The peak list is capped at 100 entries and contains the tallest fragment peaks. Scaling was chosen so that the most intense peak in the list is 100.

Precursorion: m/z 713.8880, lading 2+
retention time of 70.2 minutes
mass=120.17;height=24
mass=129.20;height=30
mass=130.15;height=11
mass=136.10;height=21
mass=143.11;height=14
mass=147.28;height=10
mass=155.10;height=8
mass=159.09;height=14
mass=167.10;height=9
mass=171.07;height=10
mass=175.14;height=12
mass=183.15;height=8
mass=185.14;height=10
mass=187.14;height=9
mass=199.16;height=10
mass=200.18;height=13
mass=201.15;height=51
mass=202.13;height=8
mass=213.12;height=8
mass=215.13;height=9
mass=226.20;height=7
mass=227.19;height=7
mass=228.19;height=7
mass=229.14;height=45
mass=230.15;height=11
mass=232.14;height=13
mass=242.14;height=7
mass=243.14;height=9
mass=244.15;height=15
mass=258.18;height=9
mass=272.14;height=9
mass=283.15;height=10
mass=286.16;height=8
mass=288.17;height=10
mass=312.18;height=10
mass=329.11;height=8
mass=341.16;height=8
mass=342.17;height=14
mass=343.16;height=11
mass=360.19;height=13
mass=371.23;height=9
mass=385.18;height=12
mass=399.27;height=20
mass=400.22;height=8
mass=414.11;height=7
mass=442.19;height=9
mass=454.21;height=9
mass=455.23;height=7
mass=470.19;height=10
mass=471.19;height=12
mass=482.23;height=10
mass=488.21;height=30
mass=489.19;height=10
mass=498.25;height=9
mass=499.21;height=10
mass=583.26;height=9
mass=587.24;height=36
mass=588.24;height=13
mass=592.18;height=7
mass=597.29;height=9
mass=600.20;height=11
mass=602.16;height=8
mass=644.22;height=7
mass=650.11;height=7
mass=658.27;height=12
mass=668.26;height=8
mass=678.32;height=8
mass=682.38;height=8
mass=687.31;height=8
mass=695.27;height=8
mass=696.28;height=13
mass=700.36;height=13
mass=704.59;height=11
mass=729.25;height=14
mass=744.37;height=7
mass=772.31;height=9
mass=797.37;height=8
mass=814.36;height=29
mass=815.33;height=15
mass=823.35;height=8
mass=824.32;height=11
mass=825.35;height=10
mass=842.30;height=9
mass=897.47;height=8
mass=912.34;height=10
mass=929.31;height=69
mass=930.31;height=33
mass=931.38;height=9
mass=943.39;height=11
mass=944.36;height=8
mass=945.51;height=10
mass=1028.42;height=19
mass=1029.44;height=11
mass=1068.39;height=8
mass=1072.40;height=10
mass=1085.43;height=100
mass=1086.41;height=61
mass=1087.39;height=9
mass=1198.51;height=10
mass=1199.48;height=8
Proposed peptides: {"DLIGVDNLVQQGR": 0.99}
Modified residues: none; Calculated monoisotopic mass: 1425.7576 Da; Error: +2.7 ppm; Explained intensity: 49%; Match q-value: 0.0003; Species: Exaiptasia diaphana; Neutral mass: 1425.761 Da; Stretches of unproven order: D1-L2
Annotation: y10 = 1085.43, y8 = 929.31, y10 13C = 1086.41, a2 = 201.15, b2 = 229.14, y5 = 587.24, y8 13C = 930.31, y4 = 488.21, y7 = 814.36, b4 = 399.27, y9 = 1028.42, y7 13C = 815.33, b3 = 342.17, y2 = 232.14, y6 = 700.36, y5 13C = 588.24, y3 = 360.19, y1 = 175.14, y4-NH3 = 471.19, y9 13C = 1029.44, y11 = 1198.51, y4 13C = 489.19, y4-H2O or a5 = 470.19, a4 = 371.23, b5 = 498.25, b8-NH3 = 823.35, y7-NH3 = 797.37, y11 13C = 1199.48, b4 13C = 400.22

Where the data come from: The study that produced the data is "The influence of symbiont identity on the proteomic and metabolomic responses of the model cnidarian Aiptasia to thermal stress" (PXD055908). The biological source of the sample is Exaiptasia diaphana. Recorded for this sample: material: host tissue fraction (symbionts removed). Proteolytic enzyme: trypsin. Fragment spectra were generated by HCD and measured on Orbitrap Fusion Lumos. Fragment m/z values are accurate only to about 0.5.